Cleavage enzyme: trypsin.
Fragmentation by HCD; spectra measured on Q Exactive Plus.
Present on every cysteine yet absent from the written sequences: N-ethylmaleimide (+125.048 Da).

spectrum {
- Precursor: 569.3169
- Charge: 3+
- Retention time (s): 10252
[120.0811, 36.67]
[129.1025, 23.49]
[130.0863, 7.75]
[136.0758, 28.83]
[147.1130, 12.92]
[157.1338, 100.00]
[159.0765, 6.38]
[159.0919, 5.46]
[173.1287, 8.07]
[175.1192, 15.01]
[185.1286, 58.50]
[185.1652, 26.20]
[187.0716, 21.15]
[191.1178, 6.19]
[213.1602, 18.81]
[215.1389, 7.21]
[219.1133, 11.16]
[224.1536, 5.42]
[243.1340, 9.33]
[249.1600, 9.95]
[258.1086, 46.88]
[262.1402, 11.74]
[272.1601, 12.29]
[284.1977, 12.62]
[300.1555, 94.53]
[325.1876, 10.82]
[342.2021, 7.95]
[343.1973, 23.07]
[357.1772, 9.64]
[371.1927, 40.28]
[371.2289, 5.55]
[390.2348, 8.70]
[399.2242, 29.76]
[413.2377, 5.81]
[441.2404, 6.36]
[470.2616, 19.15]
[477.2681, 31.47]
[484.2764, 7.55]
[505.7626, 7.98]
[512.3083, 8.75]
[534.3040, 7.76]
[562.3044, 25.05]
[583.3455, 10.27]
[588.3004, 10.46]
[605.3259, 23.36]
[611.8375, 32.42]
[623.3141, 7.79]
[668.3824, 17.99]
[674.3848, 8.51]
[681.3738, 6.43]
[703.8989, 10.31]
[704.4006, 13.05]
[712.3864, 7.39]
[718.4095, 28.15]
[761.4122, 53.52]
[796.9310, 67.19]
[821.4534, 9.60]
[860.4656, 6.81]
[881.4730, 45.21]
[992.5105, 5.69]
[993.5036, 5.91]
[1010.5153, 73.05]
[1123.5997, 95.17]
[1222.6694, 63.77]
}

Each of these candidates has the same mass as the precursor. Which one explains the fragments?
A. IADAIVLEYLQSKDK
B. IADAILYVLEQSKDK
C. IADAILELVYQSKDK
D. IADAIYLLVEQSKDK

Answer: A
In terms of matched b and y ions, the counts are 23 for A, 15 for B, 15 for C and 15 for D.

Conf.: very high
Fragment ions:
a2 157.1338
y9 1123.5997
b3 300.1555
y8 1010.5153
y14 2+ 796.9310
y10 1222.6694
b2 185.1286
y13 2+ 761.4122
int(ADA) 258.1086
y7 881.4730
b4 371.1927
y10 2+ 611.8375
y4 477.2681
int(DAIV) 399.2242
imm Y 136.0758
y6 718.4095
int(IV-CO) 185.1652
y9 2+ 562.3044
y1-H2O 129.1025
y5 605.3259
a4 343.1973
int(AD) 187.0716
int(IV) 213.1602
y11 2+ 668.3824
y12 2+ isotope 704.4006
y1 147.1130
int(AIV) 284.1977
a3 272.1601
y2 262.1402
y5-NH3 588.3004
y12 2+ 703.8989
b6 583.3455
int(LE) 243.1340
y3 390.2348
y8 2+ 505.7626
int(VLE) 342.2021
y1-NH3 130.0863
b5 484.2764
int(LE-CO) 215.1389
int(AD-CO) 159.0765
y7 2+ 441.2404
y8-H2O 992.5105